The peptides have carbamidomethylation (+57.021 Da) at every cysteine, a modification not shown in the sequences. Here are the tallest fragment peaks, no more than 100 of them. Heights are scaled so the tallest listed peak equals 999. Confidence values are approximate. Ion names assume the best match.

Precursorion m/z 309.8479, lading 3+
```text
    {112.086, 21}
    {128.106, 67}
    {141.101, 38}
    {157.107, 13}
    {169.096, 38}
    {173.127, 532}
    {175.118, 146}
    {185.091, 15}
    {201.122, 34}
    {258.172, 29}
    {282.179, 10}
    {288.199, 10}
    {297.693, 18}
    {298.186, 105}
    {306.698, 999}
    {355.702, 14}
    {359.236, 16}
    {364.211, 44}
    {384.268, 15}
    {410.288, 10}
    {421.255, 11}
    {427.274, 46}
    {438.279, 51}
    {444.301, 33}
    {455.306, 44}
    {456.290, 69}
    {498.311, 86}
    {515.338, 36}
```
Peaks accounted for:
y1 175.118
y3 444.301
y4 515.338
y4 2+ 258.172
y5 2+ 306.698
y6 2+ 364.211
b2 201.122
y1-H2O 157.107
y3-NH3 427.274
y4-NH3 498.311
y5-NH3 2+ 298.186
y6-NH3 2+ 355.702
a2 173.127
int PA-CO 141.101
int PA 169.096
int PAL 282.179
int PALR 438.279
immonium R-NH3 112.086
Putative peptide: SIDPALRR
Confidence: favoured, 75%
Other contenders: SLDPALRR - outside chance, 25%
Measured neutral mass: 926.522 Da

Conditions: The material is from Homo sapiens. These are HCD spectra.